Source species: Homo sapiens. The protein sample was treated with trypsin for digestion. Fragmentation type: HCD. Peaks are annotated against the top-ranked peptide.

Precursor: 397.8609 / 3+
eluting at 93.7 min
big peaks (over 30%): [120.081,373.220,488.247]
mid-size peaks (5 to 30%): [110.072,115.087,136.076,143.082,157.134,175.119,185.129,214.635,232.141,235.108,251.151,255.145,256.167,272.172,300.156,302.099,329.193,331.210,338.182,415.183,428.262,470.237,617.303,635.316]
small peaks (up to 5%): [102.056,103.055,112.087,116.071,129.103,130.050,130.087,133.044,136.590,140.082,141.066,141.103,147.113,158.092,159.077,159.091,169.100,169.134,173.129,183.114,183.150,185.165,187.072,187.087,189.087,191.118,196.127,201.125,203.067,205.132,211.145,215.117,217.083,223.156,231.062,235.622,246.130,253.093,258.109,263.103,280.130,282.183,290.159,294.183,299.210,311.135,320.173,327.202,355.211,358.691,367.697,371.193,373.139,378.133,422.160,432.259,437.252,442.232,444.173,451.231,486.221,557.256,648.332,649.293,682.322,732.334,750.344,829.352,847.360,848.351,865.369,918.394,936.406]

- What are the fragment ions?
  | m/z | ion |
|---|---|
| 112.087 | Imm-R-NH3 |
| 115.087 | a2 |
| 120.081 | Imm-F |
| 136.590 | y2 2+ |
| 143.082 | b2 |
| 157.134 | int(AL-CO) |
| 158.092 | y1-NH3 |
| 159.077 | int(AD-CO) |
| 175.119 | y1 |
| 185.129 | int(AL) |
| 187.072 | int(AD) |
| 189.087 | int(DT-CO) |
| 203.067 | int(DD-CO) |
| 217.083 | int(DT) |
| 231.062 | int(DD) |
| 235.108 | int(DF-CO) |
| 235.622 | y4-H2O 2+ |
| 255.145 | y2-NH3 |
| 256.167 | b3 |
| 263.103 | int(DF) |
| 272.172 | y2 |
| 299.210 | a4 |
| 300.156 | int(LAD) |
| 302.099 | int(ADD) |
| 327.202 | b4 |
| 355.211 | y3-H2O |
| 371.193 | int(ALAD) |
| 373.220 | y3 |
| 378.133 | int(DDF) |
| 415.183 | int(LADD) |
| 442.232 | b5 |
| 470.237 | y4-H2O |
| 488.247 | y4 |
| 557.256 | b6 |
| 617.303 | y5-H2O |
| 635.316 | y5 |
| 732.334 | y6-H2O |
| 750.344 | y6 |
| 847.360 | y7-H2O |
| 848.351 | y7-NH3 |
| 865.369 | y7 |
| 918.394 | y8-H2O |
| 936.406 | y8 |

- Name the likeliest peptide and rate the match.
  AALADDFDTPR
Assignment confidence: 99%

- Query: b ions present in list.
  b2, b3, b4, b5 and b6.

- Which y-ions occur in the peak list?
  y1, y2, y3, y4, y5, y6, y7 and y8.

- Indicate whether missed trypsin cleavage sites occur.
  Zero.